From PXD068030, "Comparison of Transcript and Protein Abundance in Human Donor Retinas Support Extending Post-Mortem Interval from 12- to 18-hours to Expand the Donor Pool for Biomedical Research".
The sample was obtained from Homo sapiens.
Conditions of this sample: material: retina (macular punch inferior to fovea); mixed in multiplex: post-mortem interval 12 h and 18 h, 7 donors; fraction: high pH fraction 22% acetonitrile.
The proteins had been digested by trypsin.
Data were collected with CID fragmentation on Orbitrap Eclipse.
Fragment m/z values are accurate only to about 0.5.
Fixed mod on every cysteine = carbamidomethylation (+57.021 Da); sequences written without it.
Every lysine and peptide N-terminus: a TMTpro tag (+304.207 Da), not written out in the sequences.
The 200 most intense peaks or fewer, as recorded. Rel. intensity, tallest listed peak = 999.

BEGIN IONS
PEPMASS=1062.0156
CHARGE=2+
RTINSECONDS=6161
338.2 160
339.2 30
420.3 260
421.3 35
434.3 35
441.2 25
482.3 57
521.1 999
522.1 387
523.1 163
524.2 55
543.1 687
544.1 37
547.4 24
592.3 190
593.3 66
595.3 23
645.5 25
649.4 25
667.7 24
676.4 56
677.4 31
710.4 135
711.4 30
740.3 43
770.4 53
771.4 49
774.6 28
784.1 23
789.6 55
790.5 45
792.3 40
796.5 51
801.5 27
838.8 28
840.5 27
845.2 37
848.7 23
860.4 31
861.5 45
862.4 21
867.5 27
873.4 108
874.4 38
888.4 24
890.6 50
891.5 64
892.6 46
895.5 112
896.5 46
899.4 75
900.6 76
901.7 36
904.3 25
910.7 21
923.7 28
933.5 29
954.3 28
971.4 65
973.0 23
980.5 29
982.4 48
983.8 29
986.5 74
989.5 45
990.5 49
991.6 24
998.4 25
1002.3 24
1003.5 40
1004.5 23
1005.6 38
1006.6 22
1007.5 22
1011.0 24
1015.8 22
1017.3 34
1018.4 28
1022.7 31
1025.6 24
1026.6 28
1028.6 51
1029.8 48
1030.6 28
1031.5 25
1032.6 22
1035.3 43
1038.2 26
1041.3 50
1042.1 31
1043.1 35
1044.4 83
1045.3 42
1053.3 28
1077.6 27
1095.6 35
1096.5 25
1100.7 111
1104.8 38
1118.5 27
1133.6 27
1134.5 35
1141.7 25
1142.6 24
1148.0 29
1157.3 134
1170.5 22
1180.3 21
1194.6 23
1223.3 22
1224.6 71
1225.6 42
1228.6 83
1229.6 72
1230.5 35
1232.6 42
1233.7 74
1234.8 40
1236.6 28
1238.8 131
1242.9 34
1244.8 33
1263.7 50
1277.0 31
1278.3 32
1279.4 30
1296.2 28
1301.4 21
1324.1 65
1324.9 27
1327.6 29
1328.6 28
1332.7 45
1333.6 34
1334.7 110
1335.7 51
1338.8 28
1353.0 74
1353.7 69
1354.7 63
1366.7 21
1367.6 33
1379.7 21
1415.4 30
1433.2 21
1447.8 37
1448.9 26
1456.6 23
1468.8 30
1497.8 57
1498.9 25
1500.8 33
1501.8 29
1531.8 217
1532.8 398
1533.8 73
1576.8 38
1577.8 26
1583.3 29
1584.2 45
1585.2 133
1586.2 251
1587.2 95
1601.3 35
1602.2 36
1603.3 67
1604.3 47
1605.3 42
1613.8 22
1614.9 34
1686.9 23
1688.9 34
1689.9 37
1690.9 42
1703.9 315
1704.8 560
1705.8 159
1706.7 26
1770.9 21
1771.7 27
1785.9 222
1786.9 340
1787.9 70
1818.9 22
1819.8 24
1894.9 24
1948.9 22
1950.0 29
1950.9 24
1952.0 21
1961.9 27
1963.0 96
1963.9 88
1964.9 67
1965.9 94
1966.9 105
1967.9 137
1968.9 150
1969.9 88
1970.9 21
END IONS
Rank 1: N[+0.9840]GDGFVSLEEFLGDYR (fair)
What each peak is: 338.2 (y2), 770.4 (y6), 899.4 (y7), 1028.6 (y8), 1141.7 (y9), 1228.6 (y10), 1327.6 (y11), 1531.8 (y13), 1703.9 (y15), 420.3 (b1), 592.3 (b3), 649.4 (b4), 796.5 (b5), 895.5 (b6), 1095.6 (b8), 1224.6 (b9), 1353.7 (b10), 1500.8 (b11), 1613.8 (b12), 1785.9 (b14), 1948.9 (b15), 1686.9 (y15-NH3), 1077.6 (b8-H2O), 867.5 (a6), 421.3 (b1 isotope), 593.3 (b3 isotope), 896.5 (b6 isotope), 1096.5 (b8 isotope), 1225.6 (b9 isotope), 1229.6 (y10 isotope), 1328.6 (y11 isotope), 1354.7 (b10 isotope), 1501.8 (b11 isotope), 1950.0 (b15 isotope)